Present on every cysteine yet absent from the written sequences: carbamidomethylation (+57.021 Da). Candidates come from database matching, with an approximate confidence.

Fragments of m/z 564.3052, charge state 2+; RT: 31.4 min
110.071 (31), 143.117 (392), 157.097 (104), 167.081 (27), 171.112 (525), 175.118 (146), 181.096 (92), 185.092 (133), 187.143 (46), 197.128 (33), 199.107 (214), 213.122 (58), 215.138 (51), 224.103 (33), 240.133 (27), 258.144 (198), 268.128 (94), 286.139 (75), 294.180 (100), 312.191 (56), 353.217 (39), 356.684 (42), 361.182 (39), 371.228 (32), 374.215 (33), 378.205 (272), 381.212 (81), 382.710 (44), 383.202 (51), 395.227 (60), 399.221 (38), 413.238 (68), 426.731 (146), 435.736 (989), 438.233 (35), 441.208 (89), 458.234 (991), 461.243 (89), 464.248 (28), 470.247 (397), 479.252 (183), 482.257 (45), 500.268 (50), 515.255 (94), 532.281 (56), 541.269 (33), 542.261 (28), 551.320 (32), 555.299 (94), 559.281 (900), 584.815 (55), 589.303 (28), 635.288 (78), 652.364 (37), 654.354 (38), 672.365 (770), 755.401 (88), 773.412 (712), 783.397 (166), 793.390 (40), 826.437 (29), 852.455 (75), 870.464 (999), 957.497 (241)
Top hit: GLSPTLTPGER 0.99
Modified residues: none | Formula: C48H82N14O17 | Monoisotopic mass: 1126.5982 Da | Error: -2.1 ppm | Backbone bonds with an ion: 8 of 10 | Observed mass: 1126.596 Da
Marked peaks: 143.117 is a2; 157.097 is int(SP-CO); 167.081 is int(SP-H2O); 171.112 is b2; 175.118 is y1; 181.096 is int(PT-H2O); 185.092 is int(SP); 187.143 is int(TL-CO); 197.128 is int(TL-H2O); 199.107 is int(PT); 215.138 is int(TL); 240.133 is b3-H2O; 258.144 is b3; 268.128 is int(SPT-H2O); 286.139 is int(SPT); 294.180 is int(PTL-H2O); 312.191 is int(PTL); 361.182 is y3; 378.205 is y7-H2O^2+; 399.221 is int(LSPT); 413.238 is int(PTLT); 426.731 is y8-H2O^2+; 435.736 is y8^2+; 438.233 is b5-H2O; 441.208 is y4-NH3; 458.234 is y4; 470.247 is y9-H2O^2+; 479.252 is y9^2+; 541.269 is y5-H2O; 551.320 is b6-H2O; 555.299 is p-H2O^2+; 559.281 is y5; 652.364 is b7-H2O; 654.354 is y6-H2O; 672.365 is y6; 755.401 is y7-H2O; 773.412 is y7; 852.455 is y8-H2O; 870.464 is y8; 957.497 is y9

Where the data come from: Organism(s): Homo sapiens. Which fragmentation method? HCD.